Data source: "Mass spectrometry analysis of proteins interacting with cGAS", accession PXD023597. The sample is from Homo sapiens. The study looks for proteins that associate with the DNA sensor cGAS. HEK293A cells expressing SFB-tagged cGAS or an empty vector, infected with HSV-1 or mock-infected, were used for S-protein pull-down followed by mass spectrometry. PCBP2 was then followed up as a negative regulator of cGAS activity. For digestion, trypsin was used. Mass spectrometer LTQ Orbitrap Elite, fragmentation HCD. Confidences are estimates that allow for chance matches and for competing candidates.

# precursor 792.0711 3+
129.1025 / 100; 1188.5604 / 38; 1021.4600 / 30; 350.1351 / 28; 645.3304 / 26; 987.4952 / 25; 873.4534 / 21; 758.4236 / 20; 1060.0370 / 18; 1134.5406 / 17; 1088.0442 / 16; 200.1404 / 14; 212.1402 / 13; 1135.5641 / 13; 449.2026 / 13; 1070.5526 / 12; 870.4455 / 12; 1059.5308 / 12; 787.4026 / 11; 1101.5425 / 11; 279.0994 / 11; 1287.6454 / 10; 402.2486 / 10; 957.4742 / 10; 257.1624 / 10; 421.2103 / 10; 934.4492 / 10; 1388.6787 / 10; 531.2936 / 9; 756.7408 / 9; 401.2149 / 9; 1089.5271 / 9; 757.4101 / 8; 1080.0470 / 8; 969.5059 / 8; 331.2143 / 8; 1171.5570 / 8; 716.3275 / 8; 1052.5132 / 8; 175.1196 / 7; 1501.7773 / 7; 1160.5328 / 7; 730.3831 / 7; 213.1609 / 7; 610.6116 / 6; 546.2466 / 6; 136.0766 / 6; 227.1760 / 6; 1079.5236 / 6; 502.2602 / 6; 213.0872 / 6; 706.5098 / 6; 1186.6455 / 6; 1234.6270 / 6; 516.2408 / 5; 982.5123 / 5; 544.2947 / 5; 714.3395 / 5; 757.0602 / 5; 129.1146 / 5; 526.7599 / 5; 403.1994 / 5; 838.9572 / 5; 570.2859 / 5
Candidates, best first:
1. AKPDFK[Carbamidomethyl]ELTVSNNDINEAGVR: uncertain
2. AKPDFKE[Carbamidomethyl]LTVSNNDINEAGVR: outside chance
3. [Carbamidomethyl]-AKPDFKELTVSNNDINEAGVR: outside chance
4. AKPD[Carbamidomethyl]FKELTVSNNDINEAGVR: outside chance
Neutral mass: 2373.191 Da
Identified fragments, taking the likeliest candidate: 175.1196 = y1; 331.2143 = y3; 402.2486 = y4; 531.2936 = y5; 645.3304 = y6; 758.4236 = y7; 987.4952 = y9; 1101.5425 = y10; 1188.5604 = y11; 1287.6454 = y12; 1388.6787 = y13; 1088.0442 = y19++; 200.1404 = b2; 873.4534 = b7; 544.2947 = b9++; 1186.6455 = b10; 1501.7773 = b13; 257.1624 = y2-NH3; 1171.5570 = y11-NH3; 1079.5236 = y19-NH3++; 969.5059 = b8-NH3; 1070.5526 = b9-NH3; 787.4026 = int(PDFK[Carbamidomethyl]EL); 129.1146 = Imm-R